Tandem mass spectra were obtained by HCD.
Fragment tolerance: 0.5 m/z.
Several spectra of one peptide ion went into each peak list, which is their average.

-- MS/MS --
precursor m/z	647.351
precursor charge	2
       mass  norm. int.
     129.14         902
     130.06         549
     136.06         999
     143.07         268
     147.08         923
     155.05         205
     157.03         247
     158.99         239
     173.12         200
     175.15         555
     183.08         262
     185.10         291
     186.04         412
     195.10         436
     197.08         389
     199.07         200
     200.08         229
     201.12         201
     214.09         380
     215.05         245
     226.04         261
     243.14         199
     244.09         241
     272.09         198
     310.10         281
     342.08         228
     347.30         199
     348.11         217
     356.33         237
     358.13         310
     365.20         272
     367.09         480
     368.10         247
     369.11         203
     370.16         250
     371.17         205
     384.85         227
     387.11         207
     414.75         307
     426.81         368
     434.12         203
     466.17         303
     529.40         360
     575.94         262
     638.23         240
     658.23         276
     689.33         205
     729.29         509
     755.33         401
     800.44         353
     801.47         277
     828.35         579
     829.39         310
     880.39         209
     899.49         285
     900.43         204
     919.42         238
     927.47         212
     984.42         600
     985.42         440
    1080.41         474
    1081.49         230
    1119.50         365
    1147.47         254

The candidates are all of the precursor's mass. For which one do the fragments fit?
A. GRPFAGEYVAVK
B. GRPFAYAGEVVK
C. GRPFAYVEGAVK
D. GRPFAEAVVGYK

Candidate D. Matched b and y ions: 6 for A, 5 for B, 5 for C and 15 for D.

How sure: firm
Peak assignments: 136.06 is imm Y, 147.08 is y1, 186.04 is a2, 197.08 is b2-NH3, 214.09 is b2, 310.10 is y2, 365.20 is b7 2+, 367.09 is y3, 414.75 is b8 2+, 466.17 is y4, 638.23 is parent-H2O 2+, 658.23 is b6, 729.29 is b7, 828.35 is b8, 829.39 is b8 isotope, 927.47 is b9, 984.42 is b10, 985.42 is b10 isotope, 1080.41 is y10, 1081.49 is y10 isotope, 1147.47 is b11